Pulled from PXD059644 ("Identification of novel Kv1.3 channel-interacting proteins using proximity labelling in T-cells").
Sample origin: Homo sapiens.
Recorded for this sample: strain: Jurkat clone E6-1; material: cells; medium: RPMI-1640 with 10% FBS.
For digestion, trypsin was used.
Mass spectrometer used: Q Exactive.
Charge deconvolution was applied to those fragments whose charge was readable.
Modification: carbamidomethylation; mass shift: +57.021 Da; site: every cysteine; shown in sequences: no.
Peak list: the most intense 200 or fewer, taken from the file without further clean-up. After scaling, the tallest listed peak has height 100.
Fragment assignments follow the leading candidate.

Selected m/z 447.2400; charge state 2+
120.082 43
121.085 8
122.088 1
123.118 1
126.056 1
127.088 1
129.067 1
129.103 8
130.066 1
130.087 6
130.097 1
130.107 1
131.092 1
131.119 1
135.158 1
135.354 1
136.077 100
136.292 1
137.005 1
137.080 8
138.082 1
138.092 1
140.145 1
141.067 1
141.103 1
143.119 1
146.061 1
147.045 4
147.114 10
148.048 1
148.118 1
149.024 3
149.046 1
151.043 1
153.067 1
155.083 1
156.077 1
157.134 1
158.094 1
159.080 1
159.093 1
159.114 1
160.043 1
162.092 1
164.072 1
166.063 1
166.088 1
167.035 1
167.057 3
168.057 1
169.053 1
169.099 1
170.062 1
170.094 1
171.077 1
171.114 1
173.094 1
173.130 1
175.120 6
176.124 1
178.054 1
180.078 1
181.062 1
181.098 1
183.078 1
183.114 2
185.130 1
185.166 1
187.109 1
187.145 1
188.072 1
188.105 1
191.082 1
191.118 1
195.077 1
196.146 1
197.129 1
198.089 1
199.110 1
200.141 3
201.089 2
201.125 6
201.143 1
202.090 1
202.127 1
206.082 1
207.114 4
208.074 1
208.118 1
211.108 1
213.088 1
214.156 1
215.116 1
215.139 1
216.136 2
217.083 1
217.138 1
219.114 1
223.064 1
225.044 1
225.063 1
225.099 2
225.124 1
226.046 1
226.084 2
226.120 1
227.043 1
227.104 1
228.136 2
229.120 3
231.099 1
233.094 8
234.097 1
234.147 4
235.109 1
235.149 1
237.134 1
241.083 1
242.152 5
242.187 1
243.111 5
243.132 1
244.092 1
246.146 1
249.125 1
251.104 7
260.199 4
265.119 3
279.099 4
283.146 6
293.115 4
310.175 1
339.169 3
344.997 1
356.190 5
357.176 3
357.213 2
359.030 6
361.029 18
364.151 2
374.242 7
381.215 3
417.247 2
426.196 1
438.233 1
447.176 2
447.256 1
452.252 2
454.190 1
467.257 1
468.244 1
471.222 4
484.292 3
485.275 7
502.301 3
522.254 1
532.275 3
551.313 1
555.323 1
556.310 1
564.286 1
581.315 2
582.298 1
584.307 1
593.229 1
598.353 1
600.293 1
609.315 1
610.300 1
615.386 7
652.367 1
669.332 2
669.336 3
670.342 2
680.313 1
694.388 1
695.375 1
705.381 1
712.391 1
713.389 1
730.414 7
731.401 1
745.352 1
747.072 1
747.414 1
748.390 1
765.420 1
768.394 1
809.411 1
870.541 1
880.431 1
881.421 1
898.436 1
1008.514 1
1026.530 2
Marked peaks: y1-H2O+ (129.10); y1-NH3+ (130.09); y1-NH3+ iso1 (131.09); immonium Y (136.08); immonium Y iso1 (137.08); immonium Y iso2 (138.08); y1+ (147.11); y1+ iso1 (148.12); NL-CO internal (200.14); DL-CO internal (201.13); NL-CO internal iso1 (201.14); DL-CO internal iso1 (202.13); LQ-CO internal (214.16); QN-CO internal (215.12); NL internal (228.14); DL internal (229.12); LQ internal (242.15); y2-H2O+ (242.19); QN internal (243.11); a2+ (251.10); y2+ (260.20); b2+ (279.10); DLQ internal (357.18); y3-NH3+ (357.21); y3+ (374.24); parent-H2O++ (438.23); DLQN internal (471.22); y4-H2O+ (484.29); y4-NH3+ (485.28); y4+ (502.30); y5+ (615.39); y6-NH3+ (713.39); y6+ (730.41)
Best match: YDLQNLK
Estimated probability: 0.99
Molecular formula: C40H64N10O13 | Precursor error: +0.0 ppm | Share of listed intensity explained: 48% | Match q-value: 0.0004 | Source protein: Receptor-type tyrosine-protein phosphatase C (PTPRC, P08575) | Protein positions: 444-450 | Taxon: Homo sapiens | Order not fixed by the main ion series: none